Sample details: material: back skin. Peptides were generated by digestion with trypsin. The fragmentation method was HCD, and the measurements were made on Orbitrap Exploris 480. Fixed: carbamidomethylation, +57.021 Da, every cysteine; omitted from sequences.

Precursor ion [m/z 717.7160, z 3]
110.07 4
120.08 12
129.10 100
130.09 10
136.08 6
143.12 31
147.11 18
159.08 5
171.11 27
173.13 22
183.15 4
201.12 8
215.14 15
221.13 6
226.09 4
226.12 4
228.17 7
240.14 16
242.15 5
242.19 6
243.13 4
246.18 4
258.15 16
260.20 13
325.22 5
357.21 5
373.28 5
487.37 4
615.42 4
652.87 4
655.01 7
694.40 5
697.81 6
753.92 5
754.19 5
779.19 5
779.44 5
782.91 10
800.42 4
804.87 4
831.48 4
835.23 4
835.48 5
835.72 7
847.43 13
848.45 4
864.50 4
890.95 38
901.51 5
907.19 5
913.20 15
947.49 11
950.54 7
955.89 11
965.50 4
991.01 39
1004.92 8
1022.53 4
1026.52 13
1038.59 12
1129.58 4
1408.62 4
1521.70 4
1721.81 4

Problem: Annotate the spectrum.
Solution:
m/z 129.10: y1-H2O
m/z 130.09: y1-NH3
m/z 136.08: Imm-Y
m/z 143.12: a2
m/z 147.11: y1
m/z 159.08: internal-AS
m/z 171.11: b2
m/z 173.13: internal-SL-CO
m/z 201.12: internal-SL
m/z 215.14: internal-EL-CO
m/z 240.14: b3-H2O
m/z 242.15: internal-LQ
m/z 242.19: y2-H2O
m/z 243.13: internal-EL
m/z 258.15: b3
m/z 260.20: y2
m/z 373.28: y3
m/z 652.87: y10^2
m/z 782.91: y12^2
m/z 847.43: y13^2
m/z 890.95: y14^2
m/z 947.49: y15^2
m/z 991.01: y16^2
m/z 1026.52: y17^2

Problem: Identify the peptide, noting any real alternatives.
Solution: VASLSEMENYRQELQILK - 99%

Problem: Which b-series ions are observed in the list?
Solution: b2 and b3.

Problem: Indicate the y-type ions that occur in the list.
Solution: y1, y2, y3, y10, y12, y13, y14, y15, y16 and y17.

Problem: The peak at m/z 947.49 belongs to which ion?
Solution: m/z 947.49, ion y15^2, the last 15 residues (LSEMENYRQELQILK), charge 2+.